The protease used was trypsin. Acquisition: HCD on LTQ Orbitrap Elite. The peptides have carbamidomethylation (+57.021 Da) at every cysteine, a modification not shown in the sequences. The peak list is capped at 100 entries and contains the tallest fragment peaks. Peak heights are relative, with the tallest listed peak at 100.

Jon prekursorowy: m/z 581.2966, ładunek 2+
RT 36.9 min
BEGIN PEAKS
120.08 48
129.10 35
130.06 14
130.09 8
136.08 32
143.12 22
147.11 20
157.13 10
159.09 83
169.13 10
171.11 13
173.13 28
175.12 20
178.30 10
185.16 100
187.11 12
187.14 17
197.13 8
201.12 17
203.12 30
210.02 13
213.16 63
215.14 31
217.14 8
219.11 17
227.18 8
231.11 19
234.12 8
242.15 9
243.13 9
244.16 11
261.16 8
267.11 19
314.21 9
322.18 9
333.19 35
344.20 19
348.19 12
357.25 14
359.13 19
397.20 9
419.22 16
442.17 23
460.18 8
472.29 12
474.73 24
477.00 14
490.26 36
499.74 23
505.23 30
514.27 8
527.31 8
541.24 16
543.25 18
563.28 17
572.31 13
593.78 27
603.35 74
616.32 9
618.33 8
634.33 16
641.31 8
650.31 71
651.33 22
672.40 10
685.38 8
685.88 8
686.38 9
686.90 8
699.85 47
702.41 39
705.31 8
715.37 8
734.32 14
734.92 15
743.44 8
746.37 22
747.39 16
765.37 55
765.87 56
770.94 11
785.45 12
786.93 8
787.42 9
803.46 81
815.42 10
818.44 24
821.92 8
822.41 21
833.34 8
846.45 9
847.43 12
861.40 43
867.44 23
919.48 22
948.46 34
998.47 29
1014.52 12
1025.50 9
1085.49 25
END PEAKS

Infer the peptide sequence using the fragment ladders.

The uncharged mass of the precursor at m/z 581.2966 (2+) is 1160.579 Da.

y ions: C-terminus first, starting mass water plus a proton (19.018):
y1 147.11: +128.09 = K
y2 261.16: +114.05 = N
y3 348.19: +87.03 = S
y4 419.22: +71.03 = A
y5 490.26: +71.04 = A
y6 603.35: +113.09 = L/I
y7 702.41: +99.06 = V
y8 803.46: +101.05 = T
Last y -> MH+ (whole peptide): 358.13 = an unread stretch

Beginning at a proton (1.007), read the b ions from the N-terminus:
b? 359.13: +358.12 = an unread stretch
b? 460.18: +101.05 = T

The steps fix {358.12}TVLAASNK, where a mass stands for residues that they leave open. L = Leu or Ile.

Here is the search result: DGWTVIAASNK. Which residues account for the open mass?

- DGW: calculated 358.128, observed 358.12
The whole peptide comes to 1160.583 Da, against 1160.579 measured.

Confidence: 99%
What each peak is: [(129.10, "y1-H2O+"), (130.09, "y1-NH3+"), (147.11, "y1+"), (159.09, "W immonium"), (261.16, "y2+"), (314.21, "int. TVI"), (348.19, "y3+"), (359.13, "b3+"), (419.22, "y4+"), (442.17, "b4-H2O+"), (460.18, "b4+"), (490.26, "y5+"), (541.24, "b5-H2O+"), (603.35, "y6+"), (685.38, "y7-NH3+"), (702.41, "y7+"), (785.45, "y8-H2O+"), (803.46, "y8+"), (998.47, "b10-NH3+")]